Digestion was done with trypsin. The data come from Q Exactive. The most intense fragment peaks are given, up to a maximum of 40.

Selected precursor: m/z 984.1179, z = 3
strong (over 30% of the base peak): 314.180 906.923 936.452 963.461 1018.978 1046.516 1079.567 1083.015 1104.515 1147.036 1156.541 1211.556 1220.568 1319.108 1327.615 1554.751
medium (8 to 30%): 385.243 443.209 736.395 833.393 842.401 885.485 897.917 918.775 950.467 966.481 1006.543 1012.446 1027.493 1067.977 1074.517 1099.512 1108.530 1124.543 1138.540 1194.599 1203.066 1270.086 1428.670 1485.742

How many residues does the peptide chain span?
Residue count: 25.

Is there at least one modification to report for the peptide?
Modified: yes (phosphorylation on S12).

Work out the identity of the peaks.
443.209 VDVE internal; 736.395 y6; 842.401 y15-H3PO4(2+); 906.923 y16-H3PO4(2+); 963.461 y17-H3PO4(2+); 966.481 y8; 1012.446 y17(2+); 1027.493 y18-H3PO4(2+); 1067.977 y18-NH3(2+); 1079.567 y9; 1194.599 y10; 1220.568 y21-H3PO4(2+); 1270.086 y22-H3PO4(2+); 1319.108 y22(2+); 1327.615 y23-H3PO4(2+); 1485.742 y13; 1554.751 y14-H3PO4

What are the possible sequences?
{"VVDVEEQQLEES(+79.97)GPHDLTETSYLPR": "near certain"}

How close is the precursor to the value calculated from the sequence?
The theoretical value, m/z 984.1166, yields a relative error of +1.3 ppm.